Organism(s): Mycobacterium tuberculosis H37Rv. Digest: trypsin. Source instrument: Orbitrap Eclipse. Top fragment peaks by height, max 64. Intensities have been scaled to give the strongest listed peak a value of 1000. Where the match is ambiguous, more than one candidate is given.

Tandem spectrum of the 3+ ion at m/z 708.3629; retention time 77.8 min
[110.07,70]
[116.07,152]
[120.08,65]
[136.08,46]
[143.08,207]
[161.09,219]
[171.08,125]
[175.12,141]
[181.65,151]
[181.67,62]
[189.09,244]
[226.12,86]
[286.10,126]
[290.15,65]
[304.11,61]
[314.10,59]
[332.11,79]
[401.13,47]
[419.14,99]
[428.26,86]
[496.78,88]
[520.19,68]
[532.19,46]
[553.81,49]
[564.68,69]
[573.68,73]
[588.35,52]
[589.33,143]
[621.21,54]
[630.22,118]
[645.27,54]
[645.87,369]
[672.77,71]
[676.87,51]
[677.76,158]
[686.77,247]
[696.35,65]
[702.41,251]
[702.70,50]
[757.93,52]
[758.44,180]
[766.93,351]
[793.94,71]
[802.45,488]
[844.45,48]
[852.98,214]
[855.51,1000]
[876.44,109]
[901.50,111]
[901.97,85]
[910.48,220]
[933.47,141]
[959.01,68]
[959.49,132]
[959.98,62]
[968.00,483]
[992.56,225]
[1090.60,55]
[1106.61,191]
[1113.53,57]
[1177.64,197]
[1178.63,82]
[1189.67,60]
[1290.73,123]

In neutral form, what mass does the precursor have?
Mass (neutral) 2122.067 Da, computed as (m/z − 1.00728) × 3.

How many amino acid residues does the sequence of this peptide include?
20 residues in total.

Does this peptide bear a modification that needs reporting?
None to report.

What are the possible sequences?
- STDDTAEILANHPAVTNVVR [near certain, 99%]

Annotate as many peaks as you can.
855.51 (y8), 802.45 (y15++), 968.00 (y18++), 645.87 (y12++), 766.93 (y14++), 702.41 (y13++), 189.09 (b2), 992.56 (y9), 910.48 (y17++), 161.09 (a2), 852.98 (y16++), 1177.64 (y11), 1106.61 (y10), 589.33 (y11++), 175.12 (y1), 959.49 (y18-NH3++), 286.10 (b3-H2O), 171.08 (b2-H2O), 1290.73 (y12), 419.14 (b4), 496.78 (y9++), 428.26 (y8++), 901.97 (y17-NH3++), 332.11 (internal TDD), 793.94 (y15-NH3++), 110.07 (immonium H), 959.01 (y18-H2O++), 520.19 (b5), 304.11 (b3), 314.10 (internal TDD-H2O), 757.93 (y14-H2O++), 588.35 (y5), 702.70 (p-NH3+++), 553.81 (y10++), 844.45 (y16-NH3++), 401.13 (b4-H2O)

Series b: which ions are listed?
b2, b3, b4 and b5.

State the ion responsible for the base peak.
Ion y8 is the peak at m/z 855.51: the last 8 residues (PAVTNVVR), charge 1+.